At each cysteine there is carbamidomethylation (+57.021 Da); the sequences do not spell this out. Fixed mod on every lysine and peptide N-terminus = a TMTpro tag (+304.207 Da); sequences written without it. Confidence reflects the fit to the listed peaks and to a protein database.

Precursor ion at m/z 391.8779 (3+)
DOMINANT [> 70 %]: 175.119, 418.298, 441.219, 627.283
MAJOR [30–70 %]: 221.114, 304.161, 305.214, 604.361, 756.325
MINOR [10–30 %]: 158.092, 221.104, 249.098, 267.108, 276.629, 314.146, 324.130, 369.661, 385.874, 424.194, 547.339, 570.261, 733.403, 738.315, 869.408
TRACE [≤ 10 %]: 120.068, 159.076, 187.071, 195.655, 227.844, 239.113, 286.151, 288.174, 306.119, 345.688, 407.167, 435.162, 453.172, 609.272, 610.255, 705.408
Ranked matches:
* LEGEHER (prob. 99%)
Modified residues: only the fixed ones
Chemical formula: C43[13C]7H81N13[15N]2O17
Precursor error: +0.7 ppm
Protein match: Zinc finger CCCH domain-containing protein 13 (ZC3H13, Q5T200)
Position in protein: 1394-1400
Protein's organism: Homo sapiens
Measured neutral mass: 1172.612 Da
Peak labels:
| m/z | ion |
|---|---|
| 175.119 | y1 +R |
| 304.161 | y2 +E |
| 441.219 | y3 +H |
| 221.114 | y3(2+) |
| 570.261 | y4 +E |
| 627.283 | y5 +G |
| 314.146 | y5(2+) |
| 756.325 | y6 +E |
| 418.298 | b1 +L |
| 547.339 | b2 +E |
| 604.361 | b3 +G |
| 733.403 | b4 +E |
| 158.092 | y1-17 |
| 286.151 | y2-18 |
| 424.194 | y3-17 |
| 276.629 | y4-18(2+) |
| 609.272 | y5-18 |
| 610.255 | y5-17 |
| 738.315 | y6-18 |
| 369.661 | y6-18(2+) |
| 705.408 | a4 |
| 385.874 | p-18(3+) |
| 159.076 | internal EG-28 |
| 187.071 | internal EG |
| 239.113 | internal EH-28 |
| 249.098 | internal EH-18 |
| 267.108 | internal EH |
| 306.119 | internal GEH-18 |
| 324.130 | internal GEH |
| 453.172 | internal EGEH |
| 305.214 | intact tag |

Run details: Sample origin: Homo sapiens. Enzyme used for proteolysis: trypsin. Method used for fragmentation: HCD.